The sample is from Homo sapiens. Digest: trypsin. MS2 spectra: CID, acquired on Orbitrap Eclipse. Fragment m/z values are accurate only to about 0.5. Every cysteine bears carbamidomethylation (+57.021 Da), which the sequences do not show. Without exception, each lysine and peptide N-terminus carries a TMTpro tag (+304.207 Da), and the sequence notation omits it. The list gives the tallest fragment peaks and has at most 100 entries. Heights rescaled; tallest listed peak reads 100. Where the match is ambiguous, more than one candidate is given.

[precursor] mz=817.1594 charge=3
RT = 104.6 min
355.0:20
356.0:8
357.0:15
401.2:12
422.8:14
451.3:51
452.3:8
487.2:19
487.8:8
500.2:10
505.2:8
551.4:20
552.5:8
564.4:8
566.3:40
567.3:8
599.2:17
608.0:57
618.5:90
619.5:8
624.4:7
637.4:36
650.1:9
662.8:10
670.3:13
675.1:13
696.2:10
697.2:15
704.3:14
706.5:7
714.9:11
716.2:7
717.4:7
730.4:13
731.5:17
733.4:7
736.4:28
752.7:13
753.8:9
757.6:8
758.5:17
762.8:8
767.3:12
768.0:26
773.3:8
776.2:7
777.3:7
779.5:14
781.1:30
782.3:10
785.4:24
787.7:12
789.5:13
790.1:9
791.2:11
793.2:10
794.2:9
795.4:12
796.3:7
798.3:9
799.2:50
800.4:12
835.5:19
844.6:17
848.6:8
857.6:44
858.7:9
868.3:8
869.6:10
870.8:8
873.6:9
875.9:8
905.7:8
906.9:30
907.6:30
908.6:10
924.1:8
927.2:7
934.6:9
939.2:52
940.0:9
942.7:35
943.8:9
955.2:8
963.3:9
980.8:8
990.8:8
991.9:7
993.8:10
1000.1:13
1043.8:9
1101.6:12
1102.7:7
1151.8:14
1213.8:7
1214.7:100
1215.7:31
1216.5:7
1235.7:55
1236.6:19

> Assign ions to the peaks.
451.3 -> y1 +K, 566.3 -> y2 +D, 637.4 -> y3 +A, 736.4 -> y4 +V, 835.5 -> y5 +V, 934.6 -> y6 +V, 1235.7 -> y9 +PGM[Oxidation], 675.1 -> y10 2+ +I, 731.5 -> b4, 844.6 -> b5 +L, 1101.6 -> b7 +EQ, 1214.7 -> b8 +I, 608.0 -> b8 2+, 758.5 -> b11 2+ +PGM[Oxidation], 857.6 -> b13 2+ +VV, 906.9 -> b14 2+ +V, 942.7 -> b15 2+ +A, 1000.1 -> b16 2+ +D, 799.2 -> b12-H2O 2+, 848.6 -> b13-H2O 2+, 618.5 -> y9 2+ or b3, 452.3 -> y1 iso1, 567.3 -> y2 iso1, 1102.7 -> b7 iso1, 1215.7 -> b8 iso1, 1236.6 -> y9 iso1

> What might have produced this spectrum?
VLTILEQIPGM[Oxidation]VVVADK
ID confidence: very high, 98%

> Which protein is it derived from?
Putative phospholipase B-like 2 (PLBD2, Q8NHP8), residues 397 to 413.